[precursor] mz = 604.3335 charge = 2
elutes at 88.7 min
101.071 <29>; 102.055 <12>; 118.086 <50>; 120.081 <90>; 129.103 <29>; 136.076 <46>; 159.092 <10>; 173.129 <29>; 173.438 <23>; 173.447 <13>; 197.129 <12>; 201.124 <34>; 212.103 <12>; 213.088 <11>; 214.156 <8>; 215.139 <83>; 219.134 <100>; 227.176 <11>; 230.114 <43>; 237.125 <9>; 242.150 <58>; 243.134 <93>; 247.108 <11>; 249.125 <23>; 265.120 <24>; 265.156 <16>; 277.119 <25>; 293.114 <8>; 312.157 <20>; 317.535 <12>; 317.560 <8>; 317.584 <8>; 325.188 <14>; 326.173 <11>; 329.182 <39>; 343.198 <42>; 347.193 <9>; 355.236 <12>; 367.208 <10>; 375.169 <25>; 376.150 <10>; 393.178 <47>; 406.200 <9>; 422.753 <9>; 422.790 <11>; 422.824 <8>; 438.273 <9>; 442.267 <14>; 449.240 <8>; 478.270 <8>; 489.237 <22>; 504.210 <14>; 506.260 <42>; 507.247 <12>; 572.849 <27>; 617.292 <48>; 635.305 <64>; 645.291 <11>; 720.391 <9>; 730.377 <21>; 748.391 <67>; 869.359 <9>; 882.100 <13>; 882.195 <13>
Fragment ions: {"118.086": "y_1+", "219.134": "y_2+", "347.193": "y_3+", "243.134": "b_2+", "406.200": "b_3+", "507.247": "b_4+", "635.305": "b_5+", "748.391": "b_6+", "201.124": "y_2-H2O+", "329.182": "y_3-H2O+", "442.267": "y_4-H2O+", "489.237": "b_4-H2O+", "617.292": "b_5-H2O+", "730.377": "b_6-H2O+", "215.139": "a_2+", "720.391": "a_6+", "212.103": "internal-TQ-H2O", "214.156": "internal-QI-CO", "227.176": "internal-IL", "230.114": "internal-TQ", "237.125": "internal-YT-CO", "242.150": "internal-QI", "247.108": "internal-YT-H2O", "265.120": "internal-YT", "293.114": "internal-EY", "325.188": "internal-TQI-H2O", "343.198": "internal-TQI", "355.236": "internal-QIL", "375.169": "internal-YTQ-H2O", "393.178": "internal-YTQ", "506.260": "internal-YTQI", "101.071": "imm(Q)", "102.055": "imm(E)", "136.076": "imm(Y)"}
Best match: LEYTQILQTV (confidence 99%)
Modifications: none; Molecular formula: C55H90N12O18; Calculated monoisotopic mass: 1206.6496 Da; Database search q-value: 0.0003; Protein's organism: Homo sapiens; Precursor neutral mass: 1206.652 Da; Order not shown by the fragments: L1-E2

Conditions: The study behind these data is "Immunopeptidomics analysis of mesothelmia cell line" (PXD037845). Origin (species): Homo sapiens. Protease treatment was omitted before the peptides were measured. Source instrument: Orbitrap Fusion.